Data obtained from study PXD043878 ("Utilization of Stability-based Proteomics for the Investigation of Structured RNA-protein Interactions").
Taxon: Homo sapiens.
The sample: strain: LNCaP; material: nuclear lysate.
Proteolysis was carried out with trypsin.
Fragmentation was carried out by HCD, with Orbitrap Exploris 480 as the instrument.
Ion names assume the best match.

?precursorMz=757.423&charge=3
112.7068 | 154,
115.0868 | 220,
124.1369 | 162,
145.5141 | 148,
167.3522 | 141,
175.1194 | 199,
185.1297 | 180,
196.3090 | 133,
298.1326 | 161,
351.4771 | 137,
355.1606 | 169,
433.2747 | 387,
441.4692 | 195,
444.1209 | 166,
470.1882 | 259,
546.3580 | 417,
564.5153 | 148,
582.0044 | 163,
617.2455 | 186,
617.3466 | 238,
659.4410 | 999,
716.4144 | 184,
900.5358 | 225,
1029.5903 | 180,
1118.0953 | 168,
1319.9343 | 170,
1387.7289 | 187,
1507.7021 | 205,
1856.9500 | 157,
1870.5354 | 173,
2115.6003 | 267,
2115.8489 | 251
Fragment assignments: y1 at 175.1194 | internal PQE at 355.1606 | b1 at 433.2747 | internal PQED at 470.1882 | b2 at 546.3580 | y5 at 617.3466 | b3 at 659.4410 | y6 at 716.4144 | y8 at 900.5358
Suggested sequence: [TMTpro]-QLLPQEDLEALVMPTLR
Certainty: 99%
Modified residues: a TMTpro tag on the N-terminus; Explained intensity: 43%; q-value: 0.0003; Protein match: Serine/threonine-protein phosphatase 2A 65 kDa regulatory subunit A alpha isoform (PPP2R1A, P30153); Location: 233-249; Taxon: Homo sapiens; Neutral mass: 2269.247 Da; Order not shown by the fragments: P4-E9, A10-L11, M13-L16